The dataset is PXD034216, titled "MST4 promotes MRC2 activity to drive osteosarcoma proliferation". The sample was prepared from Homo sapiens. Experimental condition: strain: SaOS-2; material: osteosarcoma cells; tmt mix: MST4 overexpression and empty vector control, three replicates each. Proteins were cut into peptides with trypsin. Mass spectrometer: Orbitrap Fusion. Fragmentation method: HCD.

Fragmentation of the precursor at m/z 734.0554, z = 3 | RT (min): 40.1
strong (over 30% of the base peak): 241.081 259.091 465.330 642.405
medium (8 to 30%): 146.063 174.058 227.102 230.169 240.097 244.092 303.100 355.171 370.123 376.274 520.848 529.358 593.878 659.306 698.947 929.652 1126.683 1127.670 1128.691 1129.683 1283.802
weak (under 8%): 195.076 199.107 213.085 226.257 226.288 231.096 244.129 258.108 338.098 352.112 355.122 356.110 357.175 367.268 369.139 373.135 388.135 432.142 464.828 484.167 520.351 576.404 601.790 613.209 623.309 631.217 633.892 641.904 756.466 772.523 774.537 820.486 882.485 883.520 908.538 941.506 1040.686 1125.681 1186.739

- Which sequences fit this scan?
  (ac)-MEEEQDLPEQPVK(tmt)K(tmt)
ID confidence: high, 99%

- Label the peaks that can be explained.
  146.063 is a1, 174.058 is b1, 199.107 is int(PE-CO), 227.102 is int(PE), 230.169 is intact tag, 231.096 is int(EE-CO), 240.097 is int(EQ-H2O), 241.081 is int(EE-H2O), 244.092 is int(QD), 258.108 is int(EQ), 259.091 is int(EE), 303.100 is b2, 355.122 is int(EQD-H2O), 357.175 is int(QDL), 367.268 is y2++, 370.123 is int(EEE-H2O), 373.135 is int(EQD), 376.274 is y1, 388.135 is int(EEE), 432.142 is b3, 465.330 is y4++, 520.848 is y5-NH3++, 529.358 is y5++, 593.878 is y6++, 633.892 is y7-NH3++, 642.405 is y7++, 698.947 is y8++, 756.466 is y9++, 820.486 is y10++, 908.538 is int(PEQPVK(tmt)), 929.652 is y4, 1040.686 is y5-NH3, 1283.802 is y7